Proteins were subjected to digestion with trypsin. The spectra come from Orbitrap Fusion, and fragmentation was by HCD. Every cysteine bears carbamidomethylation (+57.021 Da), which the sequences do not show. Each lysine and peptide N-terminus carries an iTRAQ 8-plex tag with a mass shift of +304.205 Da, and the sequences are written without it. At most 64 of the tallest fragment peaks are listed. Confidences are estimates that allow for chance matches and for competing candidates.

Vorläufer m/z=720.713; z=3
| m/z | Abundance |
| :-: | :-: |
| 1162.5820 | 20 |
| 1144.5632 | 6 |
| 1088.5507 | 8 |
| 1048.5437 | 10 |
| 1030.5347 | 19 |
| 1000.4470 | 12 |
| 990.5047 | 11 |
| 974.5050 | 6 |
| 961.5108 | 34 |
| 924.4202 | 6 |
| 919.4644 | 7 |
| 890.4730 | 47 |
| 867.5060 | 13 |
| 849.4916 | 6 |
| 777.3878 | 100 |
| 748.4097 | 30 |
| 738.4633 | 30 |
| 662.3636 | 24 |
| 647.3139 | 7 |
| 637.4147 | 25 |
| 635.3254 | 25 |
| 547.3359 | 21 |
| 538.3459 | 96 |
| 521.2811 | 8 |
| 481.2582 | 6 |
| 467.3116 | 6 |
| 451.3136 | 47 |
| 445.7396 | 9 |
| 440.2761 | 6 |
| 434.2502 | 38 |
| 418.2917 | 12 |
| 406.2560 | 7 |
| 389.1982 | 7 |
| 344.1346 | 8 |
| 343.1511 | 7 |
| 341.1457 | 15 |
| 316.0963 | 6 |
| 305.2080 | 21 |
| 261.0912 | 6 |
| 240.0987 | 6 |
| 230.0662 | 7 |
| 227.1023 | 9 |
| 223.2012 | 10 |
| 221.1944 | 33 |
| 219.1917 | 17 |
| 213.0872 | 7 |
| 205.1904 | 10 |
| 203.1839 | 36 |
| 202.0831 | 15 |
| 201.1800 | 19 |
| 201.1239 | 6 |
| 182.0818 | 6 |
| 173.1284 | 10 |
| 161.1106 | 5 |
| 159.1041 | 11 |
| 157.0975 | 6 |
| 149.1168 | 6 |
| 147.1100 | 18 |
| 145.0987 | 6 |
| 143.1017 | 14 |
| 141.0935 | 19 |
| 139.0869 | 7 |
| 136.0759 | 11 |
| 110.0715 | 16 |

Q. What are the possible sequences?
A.
- EIDDLASNMETVSK [confident]

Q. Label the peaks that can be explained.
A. b(4) (777.3878) | y(2) (538.3459) | b(5) (890.4730) | y(1) (451.3136) | b(1) (434.2502) | b(6) (961.5108) | y(4) (738.4633) | y(3) (637.4147) | b(3) (662.3636) | b(2) (547.3359) | whole tag (305.2080) | b(8) (1162.5820) | b(7)-H2O (1030.5347) | internal SN (202.0831) | y(5) (867.5060) | b(7) (1048.5437) | internal TV-CO (173.1284) | a(1) (406.2560) | y(5)-H2O (849.4916) | b(8)-H2O (1144.5632) | internal ME (261.0912) | internal TV (201.1239)

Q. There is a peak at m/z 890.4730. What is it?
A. The signal at m/z 890.4730 corresponds to b(5), namely the first 5 residues (EIDDL), charge 1+.

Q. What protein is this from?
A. Myosin-2 (MYH2, Q9TV63), residues 1231 to 1244; number of other genes with the same peptide: 16.

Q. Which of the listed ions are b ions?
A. b1, b2, b3, b4, b5, b6, b7 and b8.